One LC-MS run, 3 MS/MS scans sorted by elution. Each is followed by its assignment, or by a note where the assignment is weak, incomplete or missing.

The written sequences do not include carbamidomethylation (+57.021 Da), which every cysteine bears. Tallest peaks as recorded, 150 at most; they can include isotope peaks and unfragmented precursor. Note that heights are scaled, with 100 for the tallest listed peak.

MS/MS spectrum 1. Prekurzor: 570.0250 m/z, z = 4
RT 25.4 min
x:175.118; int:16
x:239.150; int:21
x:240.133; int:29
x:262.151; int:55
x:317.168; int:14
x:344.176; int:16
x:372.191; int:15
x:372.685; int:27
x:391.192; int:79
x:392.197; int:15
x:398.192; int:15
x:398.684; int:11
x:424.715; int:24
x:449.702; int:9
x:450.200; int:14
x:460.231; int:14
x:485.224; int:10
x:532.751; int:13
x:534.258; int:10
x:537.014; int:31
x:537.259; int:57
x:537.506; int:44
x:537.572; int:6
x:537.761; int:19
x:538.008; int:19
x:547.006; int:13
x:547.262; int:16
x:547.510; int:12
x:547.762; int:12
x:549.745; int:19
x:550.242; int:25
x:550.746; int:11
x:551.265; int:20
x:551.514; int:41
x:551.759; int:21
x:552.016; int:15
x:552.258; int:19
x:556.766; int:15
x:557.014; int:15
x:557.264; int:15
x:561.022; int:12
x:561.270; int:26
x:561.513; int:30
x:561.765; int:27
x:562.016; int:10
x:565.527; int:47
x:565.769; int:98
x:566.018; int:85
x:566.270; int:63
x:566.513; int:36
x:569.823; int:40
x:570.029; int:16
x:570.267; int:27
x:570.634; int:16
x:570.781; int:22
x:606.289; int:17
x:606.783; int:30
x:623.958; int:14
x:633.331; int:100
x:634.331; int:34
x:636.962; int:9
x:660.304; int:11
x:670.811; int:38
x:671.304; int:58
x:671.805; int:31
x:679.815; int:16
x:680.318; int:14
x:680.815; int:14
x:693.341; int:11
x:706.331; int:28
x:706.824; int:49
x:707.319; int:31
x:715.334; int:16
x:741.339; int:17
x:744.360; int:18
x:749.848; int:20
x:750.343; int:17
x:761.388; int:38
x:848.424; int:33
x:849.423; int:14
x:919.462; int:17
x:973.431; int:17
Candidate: QKYEETHAELEASQK[+114.0429]ESR (confidence 0.90)
Molecular formula: C94H149N29O37
Intensity explained: 62%
Organism: Mus musculus
Neutral mass: 2276.071 Da
Stretches of unproven order: K2-E11
Explained peaks: 175.12 (y1) | 239.15 (b2-H2O) | 240.13 (b2-NH3) | 262.15 (y2) | 317.17 (y4++) | 372.19 (y5-H2O++) | 372.69 (y5-NH3++) | 391.19 (y3) | 392.20 (y3 M+1) | 424.72 (y6++) | 449.70 (b7-H2O++) | 450.20 (b7-NH3++) | 460.23 (y7++) | 485.22 (b8-H2O++) | 538.01 (y17++++) | 549.75 (b9-H2O++) | 550.24 (b9-NH3++) | 550.75 (b9-NH3++ M+1) | 565.53 (prec-H2O++++) | 565.77 (prec-NH3++++) | 566.02 (prec-NH3++++ M+1) | 566.27 (prec-NH3++++ M+2) | 606.29 (b10-H2O++) | 606.78 (b10-NH3++) | 633.33 (y4) | 634.33 (y4 M+1) | 660.30 (b5-H2O) | 670.81 (b11-H2O++) | 671.30 (b11-NH3++) | 671.81 (b11-NH3++ M+1) | 679.82 (b11++) | 680.32 (b11++ M+1) | 680.82 (b11++ M+2) | 706.33 (b12-H2O++) | 706.82 (b12-NH3++) | 715.33 (b12++) | 744.36 (y5-NH3) | 749.85 (b13-H2O++) | 761.39 (y5) | 848.42 (y6) | 849.42 (y6 M+1) | 919.46 (y7)

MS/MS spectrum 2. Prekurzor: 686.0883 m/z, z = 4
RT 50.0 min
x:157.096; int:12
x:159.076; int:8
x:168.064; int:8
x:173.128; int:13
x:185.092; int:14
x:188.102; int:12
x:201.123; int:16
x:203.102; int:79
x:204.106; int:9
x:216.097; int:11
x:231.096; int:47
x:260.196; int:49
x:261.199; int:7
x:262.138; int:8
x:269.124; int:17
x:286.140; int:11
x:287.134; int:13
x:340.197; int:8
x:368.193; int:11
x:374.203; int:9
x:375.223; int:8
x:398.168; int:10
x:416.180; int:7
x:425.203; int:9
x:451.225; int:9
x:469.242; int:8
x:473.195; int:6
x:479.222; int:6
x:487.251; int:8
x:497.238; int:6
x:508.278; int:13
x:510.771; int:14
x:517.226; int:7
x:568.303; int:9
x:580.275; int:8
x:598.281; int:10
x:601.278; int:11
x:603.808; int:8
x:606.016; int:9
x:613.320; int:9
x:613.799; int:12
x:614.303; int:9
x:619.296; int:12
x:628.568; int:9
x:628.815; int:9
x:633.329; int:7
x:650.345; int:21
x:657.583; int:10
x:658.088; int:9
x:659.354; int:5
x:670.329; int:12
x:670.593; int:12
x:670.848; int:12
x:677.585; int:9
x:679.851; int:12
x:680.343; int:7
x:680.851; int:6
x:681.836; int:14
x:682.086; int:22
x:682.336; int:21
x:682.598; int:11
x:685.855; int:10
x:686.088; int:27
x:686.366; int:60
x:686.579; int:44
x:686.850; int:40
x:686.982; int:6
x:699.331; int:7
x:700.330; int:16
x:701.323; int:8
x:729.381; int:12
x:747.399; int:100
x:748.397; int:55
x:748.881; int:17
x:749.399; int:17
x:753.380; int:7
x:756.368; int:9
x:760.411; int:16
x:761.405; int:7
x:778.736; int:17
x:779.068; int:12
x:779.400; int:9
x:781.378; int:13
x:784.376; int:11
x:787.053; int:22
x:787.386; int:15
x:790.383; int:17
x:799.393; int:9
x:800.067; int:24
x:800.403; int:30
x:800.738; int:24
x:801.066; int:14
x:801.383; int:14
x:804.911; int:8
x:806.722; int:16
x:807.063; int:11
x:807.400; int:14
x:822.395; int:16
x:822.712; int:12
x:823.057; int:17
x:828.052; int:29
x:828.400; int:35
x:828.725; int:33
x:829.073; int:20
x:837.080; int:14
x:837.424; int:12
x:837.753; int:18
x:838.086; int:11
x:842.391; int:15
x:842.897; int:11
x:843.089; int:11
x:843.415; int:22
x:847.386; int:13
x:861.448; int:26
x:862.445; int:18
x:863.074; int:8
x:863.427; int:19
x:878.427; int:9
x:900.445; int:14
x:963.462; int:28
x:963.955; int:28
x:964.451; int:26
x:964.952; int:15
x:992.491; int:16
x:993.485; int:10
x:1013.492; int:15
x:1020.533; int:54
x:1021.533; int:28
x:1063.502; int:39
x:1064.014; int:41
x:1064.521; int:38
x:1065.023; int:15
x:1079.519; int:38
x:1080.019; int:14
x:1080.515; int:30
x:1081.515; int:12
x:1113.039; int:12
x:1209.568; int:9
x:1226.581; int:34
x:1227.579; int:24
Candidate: TEGGATVTVK[+114.0429]DDQVFSMNPPKYDK (confidence 0.90)
Molecular formula: C118H185N31O42S
Intensity explained: 37%
Organism: Mus musculus
Neutral mass: 2740.324 Da
Stretches of unproven order: T1-E2, G4-A5, T8-V9, D11-V14, P20-K21, D23-K24
Explained peaks: 203.10 (a2) | 204.11 (a2 M+1) | 231.10 (b2) | 262.14 (y2) | 287.13 (internal GGAT) | 374.20 (y6++) | 398.17 (b5-H2O) | 416.18 (b5) | 425.20 (y3) | 517.23 (b6) | 598.28 (b7-H2O) | 613.80 (y10++) | 614.30 (y21++++) | 633.33 (y5-NH3) | 650.35 (y5) | 681.84 (prec-NH3++++) | 682.09 (prec-NH3++++ M+1) | 682.34 (prec-NH3++++ M+2) | 699.33 (b8-H2O) | 700.33 (b13-NH3++) | 729.38 (y6-H2O) | 747.40 (y6) | 748.40 (y6 M+1) | 749.40 (y6 M+2) | 842.39 (y14++) | 842.90 (y14++ M+1) | 861.45 (y7) | 862.45 (y7 M+1) | 963.46 (y15++) | 963.96 (y15++ M+1) | 964.45 (y15++ M+2) | 964.95 (y15++ M+3) | 992.49 (y8) | 1063.50 (y17++) | 1079.52 (y9) | 1080.52 (y9 M+1) | 1081.52 (y9 M+2) | 1113.04 (y18++) | 1209.57 (y10-NH3) | 1226.58 (y10) | 1227.58 (y10 M+1)

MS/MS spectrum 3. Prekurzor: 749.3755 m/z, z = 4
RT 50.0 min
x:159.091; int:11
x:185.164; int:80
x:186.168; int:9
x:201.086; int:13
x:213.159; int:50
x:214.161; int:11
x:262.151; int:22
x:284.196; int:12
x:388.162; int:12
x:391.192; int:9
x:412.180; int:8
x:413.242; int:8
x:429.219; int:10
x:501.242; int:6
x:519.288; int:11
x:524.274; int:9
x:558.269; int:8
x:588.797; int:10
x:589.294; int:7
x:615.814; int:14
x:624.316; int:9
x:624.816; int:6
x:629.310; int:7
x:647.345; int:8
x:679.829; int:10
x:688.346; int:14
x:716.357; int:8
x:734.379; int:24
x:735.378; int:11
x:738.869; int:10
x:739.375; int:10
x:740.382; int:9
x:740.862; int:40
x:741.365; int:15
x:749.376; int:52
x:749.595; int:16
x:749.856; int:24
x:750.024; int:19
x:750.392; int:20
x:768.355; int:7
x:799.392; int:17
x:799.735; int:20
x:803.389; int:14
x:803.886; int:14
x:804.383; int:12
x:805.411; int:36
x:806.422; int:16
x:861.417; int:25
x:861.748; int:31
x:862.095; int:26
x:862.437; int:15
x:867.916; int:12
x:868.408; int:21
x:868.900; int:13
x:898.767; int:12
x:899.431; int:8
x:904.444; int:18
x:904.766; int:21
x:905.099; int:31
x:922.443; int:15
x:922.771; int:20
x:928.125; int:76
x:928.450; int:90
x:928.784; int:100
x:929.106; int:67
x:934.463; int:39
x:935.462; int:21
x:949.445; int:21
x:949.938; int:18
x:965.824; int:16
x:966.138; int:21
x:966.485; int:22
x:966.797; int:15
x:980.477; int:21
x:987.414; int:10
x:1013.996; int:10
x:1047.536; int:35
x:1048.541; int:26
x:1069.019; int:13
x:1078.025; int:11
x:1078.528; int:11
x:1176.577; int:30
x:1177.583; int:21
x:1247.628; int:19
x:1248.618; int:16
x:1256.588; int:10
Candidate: VLAEWK[+114.0429]QKYEETQAELEASQKESR (confidence 0.55); alternatively VLAEWKQK[+114.0429]YEETQAELEASQKESR (confidence 0.45)
Organism: Mus musculus
Neutral mass: 2993.473 Da
Explained peaks, taking the likeliest candidate: 159.09 (imm. W) | 185.16 (a2) | 186.17 (a2 M+1) | 201.09 (internal AE) | 213.16 (b2) | 214.16 (b2 M+1) | 262.15 (y2) | 284.20 (b3) | 391.19 (y3) | 413.24 (b4) | 519.29 (y4) | 524.27 (y9++) | 558.27 (internal EWK[+114.0429]) | 588.80 (y10++) | 589.29 (y10++ M+1) | 615.81 (y11-NH3++) | 624.32 (y11++) | 624.82 (y11++ M+1) | 647.35 (y5) | 679.83 (y12-NH3++) | 688.35 (y12++) | 716.36 (y6-H2O) | 734.38 (y6) | 735.38 (y6 M+1) | 738.87 (y13++) | 739.38 (y13++ M+1) | 749.38 (prec++++) | 799.39 (y19+++) | 803.39 (y14++) | 803.89 (y14++ M+1) | 804.38 (y14++ M+2) | 805.41 (y7) | 806.42 (y7 M+1) | 861.42 (y20+++) | 861.75 (y20+++ M+1) | 867.92 (y15++) | 904.44 (y21+++) | 928.13 (y22+++) | 934.46 (y8) | 935.46 (y8 M+1) | 949.45 (y16++) | 965.82 (y23+++) | 1047.54 (y9) | 1048.54 (y9 M+1) | 1069.02 (y18-NH3++) | 1176.58 (y10) | 1177.58 (y10 M+1) | 1247.63 (y11)

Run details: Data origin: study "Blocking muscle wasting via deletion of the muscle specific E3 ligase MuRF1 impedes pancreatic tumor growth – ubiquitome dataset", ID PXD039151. In terms of species, the sample is from Mus musculus. The sample: material: tibialis anterior muscle (pooled); extract: diGly (K-ε-GG) ubiquitin remnant peptide enrichment. The digestion used trypsin. Instrument: Orbitrap Fusion Lumos, HCD.